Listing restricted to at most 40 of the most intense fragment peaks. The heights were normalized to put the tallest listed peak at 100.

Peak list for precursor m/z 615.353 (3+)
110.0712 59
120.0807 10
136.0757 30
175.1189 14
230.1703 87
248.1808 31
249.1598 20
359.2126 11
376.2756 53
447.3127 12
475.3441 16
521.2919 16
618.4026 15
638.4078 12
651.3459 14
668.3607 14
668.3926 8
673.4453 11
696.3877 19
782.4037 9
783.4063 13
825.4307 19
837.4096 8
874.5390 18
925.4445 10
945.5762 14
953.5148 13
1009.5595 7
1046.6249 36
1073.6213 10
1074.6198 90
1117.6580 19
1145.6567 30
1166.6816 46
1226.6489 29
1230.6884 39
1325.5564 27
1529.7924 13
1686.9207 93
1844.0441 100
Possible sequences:
#1 [TMT6plex]-EMYK[TMT6plex]TDLEK[TMT6plex] (fairly confident, 90%)
Modifications: a TMT 6/10/11-plex tag on the N-terminus, a TMT 6/10/11-plex tag on K4 and a TMT 6/10/11-plex tag on K9 | Elemental formula: C74[13C]12H141N14[15N]3O24S | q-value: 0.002
Annotated peaks: 136.0757 is imm. Y, 230.1703 is whole tag, 359.2126 is b1, 376.2756 is y1, 618.4026 is y3, 1226.6489 is b6, 1844.0441 is precursor

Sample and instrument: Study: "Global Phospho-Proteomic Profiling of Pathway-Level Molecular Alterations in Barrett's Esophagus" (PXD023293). Species of origin: Homo sapiens. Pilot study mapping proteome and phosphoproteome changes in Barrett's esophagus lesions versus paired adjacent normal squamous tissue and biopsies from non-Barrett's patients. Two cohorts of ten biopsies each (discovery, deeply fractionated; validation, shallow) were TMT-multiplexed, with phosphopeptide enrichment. Sample conditions: material: esophageal biopsy; multiplexed: Barrett's esophagus, paired adjacent normal and non-Barrett's control biopsies. Digestion was done with trypsin. The instrument was Q Exactive HF-X. Charge deconvolution was applied to those fragments whose charge was readable.